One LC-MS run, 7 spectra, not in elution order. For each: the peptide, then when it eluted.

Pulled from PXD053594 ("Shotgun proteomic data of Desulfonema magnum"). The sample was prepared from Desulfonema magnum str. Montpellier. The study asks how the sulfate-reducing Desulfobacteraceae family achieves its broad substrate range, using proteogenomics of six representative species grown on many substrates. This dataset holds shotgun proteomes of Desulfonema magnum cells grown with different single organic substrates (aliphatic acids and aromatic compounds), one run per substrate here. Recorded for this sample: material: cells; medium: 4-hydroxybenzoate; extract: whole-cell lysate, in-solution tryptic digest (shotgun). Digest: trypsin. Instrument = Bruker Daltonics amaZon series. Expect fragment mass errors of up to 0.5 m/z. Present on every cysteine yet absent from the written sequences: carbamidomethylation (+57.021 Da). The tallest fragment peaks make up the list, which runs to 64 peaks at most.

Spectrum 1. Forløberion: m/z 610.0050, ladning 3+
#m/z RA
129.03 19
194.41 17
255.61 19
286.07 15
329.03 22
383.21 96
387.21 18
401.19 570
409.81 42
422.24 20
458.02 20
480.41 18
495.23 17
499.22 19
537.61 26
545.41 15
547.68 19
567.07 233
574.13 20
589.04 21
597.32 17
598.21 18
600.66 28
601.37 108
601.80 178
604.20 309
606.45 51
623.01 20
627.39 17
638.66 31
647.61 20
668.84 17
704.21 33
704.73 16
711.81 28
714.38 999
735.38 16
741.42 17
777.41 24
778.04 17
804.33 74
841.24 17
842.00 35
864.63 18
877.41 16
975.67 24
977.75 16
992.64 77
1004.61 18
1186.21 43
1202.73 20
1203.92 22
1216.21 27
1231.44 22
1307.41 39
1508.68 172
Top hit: ERDPKPIQEEALFQK
Confidence: 0.99
Annotated peaks: [(714.38, "y12 2+"), (401.19, "b3"), (604.20, "p-H2O 3+"), (567.07, "y14 3+"), (601.80, "y10 2+"), (383.21, "b3-H2O"), (992.64, "y8"), (606.45, "y5"), (409.81, "b7-H2O 2+"), (704.21, "b12 2+"), (777.41, "b13 2+"), (975.67, "y8-NH3"), (1202.73, "y10"), (647.61, "b11 2+")]
RT: 62.6 min

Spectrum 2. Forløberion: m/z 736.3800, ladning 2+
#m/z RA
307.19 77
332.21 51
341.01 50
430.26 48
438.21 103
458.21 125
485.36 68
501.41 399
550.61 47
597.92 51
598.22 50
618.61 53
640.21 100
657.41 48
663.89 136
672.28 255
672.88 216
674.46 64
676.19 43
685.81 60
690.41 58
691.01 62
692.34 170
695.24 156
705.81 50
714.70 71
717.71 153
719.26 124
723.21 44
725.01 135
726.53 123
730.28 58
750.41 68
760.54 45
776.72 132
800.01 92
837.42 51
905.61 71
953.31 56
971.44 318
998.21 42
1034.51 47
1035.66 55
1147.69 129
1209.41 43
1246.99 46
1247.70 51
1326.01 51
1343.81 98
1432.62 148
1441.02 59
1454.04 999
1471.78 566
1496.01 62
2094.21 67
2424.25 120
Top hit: KPVIEECDAGLLK
Confidence: 0.99
Annotated peaks: [(501.41, "y5"), (971.44, "b8"), (672.28, "y12 2+"), (776.72, "y7"), (1147.69, "y10"), (438.21, "b4"), (1343.81, "y12"), (307.19, "b3-H2O"), (905.61, "y8"), (430.26, "y4"), (1034.51, "y9"), (1246.99, "y11")]
RT: 69.5 min

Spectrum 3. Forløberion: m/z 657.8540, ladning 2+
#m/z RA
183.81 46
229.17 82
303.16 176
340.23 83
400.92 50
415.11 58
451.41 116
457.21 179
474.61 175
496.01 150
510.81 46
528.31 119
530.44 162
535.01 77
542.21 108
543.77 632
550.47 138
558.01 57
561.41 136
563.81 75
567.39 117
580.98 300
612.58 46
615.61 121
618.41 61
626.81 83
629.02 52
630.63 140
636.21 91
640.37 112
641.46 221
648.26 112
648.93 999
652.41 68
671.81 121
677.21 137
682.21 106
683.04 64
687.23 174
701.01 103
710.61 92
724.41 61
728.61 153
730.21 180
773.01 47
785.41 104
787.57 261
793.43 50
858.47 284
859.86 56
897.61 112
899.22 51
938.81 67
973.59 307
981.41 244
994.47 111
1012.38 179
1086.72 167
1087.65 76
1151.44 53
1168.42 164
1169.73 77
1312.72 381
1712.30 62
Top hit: VELDAEQNLGVK
Confidence: 0.99
Annotated peaks: [(648.93, "p-H2O 2+"), (543.77, "y10 2+"), (973.59, "y9"), (858.47, "y8"), (787.57, "y7"), (641.46, "y6-NH3"), (1012.38, "b9"), (457.21, "b4"), (303.16, "y3"), (1086.72, "y10"), (1168.42, "b11"), (530.44, "y5"), (528.31, "b5"), (994.47, "b9-H2O"), (785.41, "b7"), (229.17, "b2"), (535.01, "y10-H2O 2+"), (1087.65, "y10 isotope"), (1151.44, "b11-NH3"), (899.22, "b8")]
RT: 79.1 min

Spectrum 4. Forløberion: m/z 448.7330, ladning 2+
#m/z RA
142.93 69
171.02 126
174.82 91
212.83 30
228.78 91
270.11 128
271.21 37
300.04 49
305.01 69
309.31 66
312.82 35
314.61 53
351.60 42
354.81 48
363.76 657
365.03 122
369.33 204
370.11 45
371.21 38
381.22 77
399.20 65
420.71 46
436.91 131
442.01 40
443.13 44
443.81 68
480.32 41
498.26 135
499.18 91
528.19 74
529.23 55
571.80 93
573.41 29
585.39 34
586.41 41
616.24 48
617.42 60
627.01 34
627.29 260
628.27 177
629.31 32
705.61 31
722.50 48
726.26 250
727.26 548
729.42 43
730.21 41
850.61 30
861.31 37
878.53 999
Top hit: GLVEEGHR
Confidence: 0.99
Annotated peaks: [(363.76, "y6 2+"), (627.29, "y5"), (726.26, "y6"), (369.33, "y3"), (498.26, "y4"), (270.11, "b3"), (171.02, "b2"), (381.22, "b4-H2O"), (528.19, "b5"), (399.20, "b4")]
RT: 21.9 min

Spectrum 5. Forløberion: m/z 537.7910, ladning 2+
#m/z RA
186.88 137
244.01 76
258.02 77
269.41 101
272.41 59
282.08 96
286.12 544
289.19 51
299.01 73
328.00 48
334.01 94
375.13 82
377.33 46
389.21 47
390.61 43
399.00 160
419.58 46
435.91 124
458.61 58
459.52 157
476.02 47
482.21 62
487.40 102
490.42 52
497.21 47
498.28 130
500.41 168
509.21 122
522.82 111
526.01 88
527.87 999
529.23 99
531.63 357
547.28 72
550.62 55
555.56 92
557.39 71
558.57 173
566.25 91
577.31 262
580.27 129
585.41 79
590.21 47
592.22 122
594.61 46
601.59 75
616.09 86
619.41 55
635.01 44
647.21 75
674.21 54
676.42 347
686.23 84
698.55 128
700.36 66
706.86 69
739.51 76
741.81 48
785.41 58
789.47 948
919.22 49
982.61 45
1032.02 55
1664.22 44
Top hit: VWLVSDMPK
Confidence: 0.99
Annotated peaks: [(789.47, "y7"), (286.12, "b2"), (676.42, "y6"), (577.31, "y5"), (498.28, "b4"), (375.13, "y3"), (585.41, "b5"), (557.39, "a5"), (700.36, "b6"), (289.19, "y5 2+")]
RT: 102.3 min

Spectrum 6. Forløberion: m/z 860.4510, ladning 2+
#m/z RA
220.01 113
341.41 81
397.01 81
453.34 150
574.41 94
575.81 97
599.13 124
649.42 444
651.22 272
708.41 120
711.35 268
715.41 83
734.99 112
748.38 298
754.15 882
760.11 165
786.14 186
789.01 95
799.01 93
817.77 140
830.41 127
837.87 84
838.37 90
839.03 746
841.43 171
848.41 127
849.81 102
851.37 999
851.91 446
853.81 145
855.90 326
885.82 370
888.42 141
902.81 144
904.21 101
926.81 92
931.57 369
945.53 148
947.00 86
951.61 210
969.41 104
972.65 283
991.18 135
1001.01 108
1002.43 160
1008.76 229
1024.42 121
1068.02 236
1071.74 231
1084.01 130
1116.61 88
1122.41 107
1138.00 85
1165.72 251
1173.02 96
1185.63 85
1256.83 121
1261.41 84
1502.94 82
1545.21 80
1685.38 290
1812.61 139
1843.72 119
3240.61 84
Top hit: LVGAEIEFIVNDSDAK
Confidence: 0.99
Annotated peaks: [(851.37, "p-H2O 2+"), (754.15, "y14 2+"), (649.42, "y6"), (748.38, "y7"), (972.65, "b9"), (1071.74, "b10"), (1008.76, "y9"), (841.43, "b8-H2O"), (453.34, "b5-NH3"), (1185.63, "b11"), (1502.94, "b14"), (341.41, "b4")]
RT: 132.6 min

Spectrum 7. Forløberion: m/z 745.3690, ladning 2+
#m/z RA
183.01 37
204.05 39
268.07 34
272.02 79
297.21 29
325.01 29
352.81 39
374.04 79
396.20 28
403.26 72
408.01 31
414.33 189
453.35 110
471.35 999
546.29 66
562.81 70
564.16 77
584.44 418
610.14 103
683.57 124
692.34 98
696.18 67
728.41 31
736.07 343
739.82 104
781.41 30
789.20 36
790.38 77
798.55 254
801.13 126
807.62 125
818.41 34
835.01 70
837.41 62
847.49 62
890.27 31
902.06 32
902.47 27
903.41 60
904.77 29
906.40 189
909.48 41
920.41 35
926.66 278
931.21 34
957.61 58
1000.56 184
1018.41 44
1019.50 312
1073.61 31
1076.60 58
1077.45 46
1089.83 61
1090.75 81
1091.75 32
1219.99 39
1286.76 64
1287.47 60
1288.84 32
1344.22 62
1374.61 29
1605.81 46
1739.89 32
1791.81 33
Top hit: VGDEYQDVIGPLGK
Confidence: 0.99
Annotated peaks: [(471.35, "y5"), (584.44, "y6"), (736.07, "p-H2O 2+"), (1019.50, "b9"), (926.66, "y9"), (798.55, "y8"), (906.40, "b8"), (414.33, "y4"), (683.57, "y7"), (453.35, "y5-H2O"), (610.14, "y11 2+"), (692.34, "b6"), (564.16, "b5"), (790.38, "b7-NH3"), (546.29, "b5-H2O"), (1286.76, "b12"), (1076.60, "b10"), (1077.45, "b10 isotope"), (909.48, "y9-NH3"), (204.05, "y2"), (781.41, "y8-NH3")]
RT: 103.1 min